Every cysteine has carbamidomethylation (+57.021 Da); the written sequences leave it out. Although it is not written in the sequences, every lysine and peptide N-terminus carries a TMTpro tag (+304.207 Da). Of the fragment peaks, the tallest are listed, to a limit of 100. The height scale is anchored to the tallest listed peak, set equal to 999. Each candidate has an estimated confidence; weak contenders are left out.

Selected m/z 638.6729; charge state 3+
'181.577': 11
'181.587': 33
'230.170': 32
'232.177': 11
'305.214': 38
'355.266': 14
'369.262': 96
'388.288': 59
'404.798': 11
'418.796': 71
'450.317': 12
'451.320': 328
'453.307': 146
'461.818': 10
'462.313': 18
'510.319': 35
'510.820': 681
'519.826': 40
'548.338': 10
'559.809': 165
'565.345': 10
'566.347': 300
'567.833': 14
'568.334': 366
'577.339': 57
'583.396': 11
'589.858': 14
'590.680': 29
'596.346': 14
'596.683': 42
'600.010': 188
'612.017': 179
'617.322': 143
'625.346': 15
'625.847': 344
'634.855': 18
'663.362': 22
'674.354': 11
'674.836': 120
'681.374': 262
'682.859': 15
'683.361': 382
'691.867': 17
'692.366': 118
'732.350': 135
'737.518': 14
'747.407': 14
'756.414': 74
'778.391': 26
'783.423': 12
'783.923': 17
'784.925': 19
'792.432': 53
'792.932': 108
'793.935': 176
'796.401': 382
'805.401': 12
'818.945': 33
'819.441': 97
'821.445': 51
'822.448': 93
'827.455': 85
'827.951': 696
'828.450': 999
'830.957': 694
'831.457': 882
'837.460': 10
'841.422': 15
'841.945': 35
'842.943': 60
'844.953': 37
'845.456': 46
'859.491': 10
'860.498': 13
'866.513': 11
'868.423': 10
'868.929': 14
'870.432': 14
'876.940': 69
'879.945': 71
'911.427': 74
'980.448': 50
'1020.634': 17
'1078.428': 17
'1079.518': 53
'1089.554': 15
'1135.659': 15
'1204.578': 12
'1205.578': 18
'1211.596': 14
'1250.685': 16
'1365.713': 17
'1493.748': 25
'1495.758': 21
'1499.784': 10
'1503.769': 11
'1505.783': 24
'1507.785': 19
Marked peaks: y1 +K at 451.320 | y2 +D at 566.347 | y3 +D at 681.374 | y4 +D at 796.401 | y5 +D at 911.427 | y6 +S(ph) at 1078.428 | b1 +K at 737.518 | b1(2+) at 369.262 | b2(2+) +V at 418.796 | b4(2+) +S(ph)D at 559.809 | b5(2+) +D at 617.322 | b6(2+) +D at 674.836 | b7(2+) +D at 732.350 | y2-H2O at 548.338 | y3-H2O at 663.362 | y4-H2O at 778.391 | y6-H3PO4 at 980.448 | y7-H3PO4 at 1079.518 | b3-H3PO4(2+) at 453.307 | b4-H3PO4 at 1020.634 | b4-H3PO4(2+) at 510.820 | b5-H3PO4 at 1135.659 | b5-H3PO4(2+) at 568.334 | b6-H3PO4 at 1250.685 | b6-H3PO4(2+) at 625.847 | b7-H3PO4 at 1365.713 | b7-H3PO4(2+) at 683.361 | cleaved tag at 305.214
Matches:
#1 KVS(ph)DDDDK - confident
Modifications: phosphorylation on S3 | Elemental formula: C60[13C]21H136N13[15N]6O30P | Share of listed intensity explained: 43% | Bonds covered: 7 of 7 | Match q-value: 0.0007 | Organism: Plasmodium falciparum | Residues whose order the peaks leave open: none

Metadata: The sample under study is from Plasmodium falciparum 3D7. Sample details: strain: 3D7; material: schizonts; treatment: compound 2 for 2 h then washout for 15 min; extract: phosphopeptides (SMOAC TiO2 and Fe-NTA), high pH reversed-phase fraction; tmt mix: PKG-GFP control, pkg T695A and pkg T695E lines (rapamycin treated), 3 biological x 2 technical replicates; fraction: 4. Proteins were digested with trypsin. Spectra were acquired by CID fragmentation; the instrument was Orbitrap Eclipse.